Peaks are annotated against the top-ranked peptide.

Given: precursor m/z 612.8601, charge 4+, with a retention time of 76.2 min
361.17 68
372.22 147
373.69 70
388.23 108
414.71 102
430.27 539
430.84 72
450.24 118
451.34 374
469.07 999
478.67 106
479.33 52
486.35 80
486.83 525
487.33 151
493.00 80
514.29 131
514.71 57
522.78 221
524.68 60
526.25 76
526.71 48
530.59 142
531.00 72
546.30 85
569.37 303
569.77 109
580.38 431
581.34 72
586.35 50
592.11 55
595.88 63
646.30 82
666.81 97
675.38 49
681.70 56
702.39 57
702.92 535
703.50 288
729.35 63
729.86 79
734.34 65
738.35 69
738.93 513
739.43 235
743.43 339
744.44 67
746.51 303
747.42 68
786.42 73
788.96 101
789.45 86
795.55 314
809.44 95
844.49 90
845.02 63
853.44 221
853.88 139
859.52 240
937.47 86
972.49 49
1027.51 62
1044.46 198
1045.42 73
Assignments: 451.34 [y1 +K(tmtpro)], 580.38 [y2 +E], 743.43 [y3 +Y], 372.22 [y3++], 1044.46 [y6 +N(deam)GE], 522.78 [y6++], 738.93 [y7++ +K(tmtpro)], 493.00 [y7+++], 795.55 [y8++ +I], 675.38 [b4], 746.51 [b5 +A], 859.52 [b6 +I], 972.49 [b7 +I], 486.83 [b7++], 702.92 [b8++ +K(tmtpro)], 788.96 [b10++ +N(deam)G], 853.44 [b11++ +E], 1027.51 [y6-NH3], 844.49 [b11-H2O++], 581.34 [y2 isotope], 744.44 [y3 isotope], 747.42 [b5 isotope], 1045.42 [y6 isotope]
Matches:
1) (tmtpro)-AALDAIIK(tmtpro)N(deam)GEYEK(tmtpro) (95%)
Elemental formula: C92[13C]21H185N19[15N]6O33; Monoisotopic mass: 2447.4093 Da; Cleavages seen: 9 of 13; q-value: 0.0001; Neutral mass: 2447.411 Da; Stretches of unproven order: A1-D4, N9-G10

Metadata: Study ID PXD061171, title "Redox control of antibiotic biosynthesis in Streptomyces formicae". The specimen is from Streptomyces formicae. The sample: material: whole-cell biomass; medium: SFM agar; time: 5 days growth. Proteins were digested with trypsin. Measured on Orbitrap Eclipse (CID). Fragment masses are of low resolution, good to about 0.5 m/z.